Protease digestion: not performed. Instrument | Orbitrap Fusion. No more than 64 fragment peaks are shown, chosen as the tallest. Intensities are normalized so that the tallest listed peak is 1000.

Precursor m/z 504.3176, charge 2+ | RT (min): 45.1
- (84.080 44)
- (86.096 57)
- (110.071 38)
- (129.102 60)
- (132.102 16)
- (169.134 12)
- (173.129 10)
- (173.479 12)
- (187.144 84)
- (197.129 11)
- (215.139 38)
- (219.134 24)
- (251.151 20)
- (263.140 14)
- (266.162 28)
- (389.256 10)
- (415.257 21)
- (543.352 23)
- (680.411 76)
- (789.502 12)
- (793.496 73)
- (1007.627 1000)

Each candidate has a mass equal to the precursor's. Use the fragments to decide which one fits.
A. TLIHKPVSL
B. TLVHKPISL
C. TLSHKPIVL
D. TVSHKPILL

A. Matched b and y ions by option: 8 for A, 5 for B, 3 for C and 1 for D.

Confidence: near certain, 99%
What each peak is: prec 1007.627, a2 187.144, y6 680.411, y7 793.496, imm. L/I 86.096, imm. K-NH3 84.080, imm. H 110.071, b2 215.139, y2 219.134, y5 543.352, y4 415.257, y1 132.102, b7 789.502, b2-H2O 197.129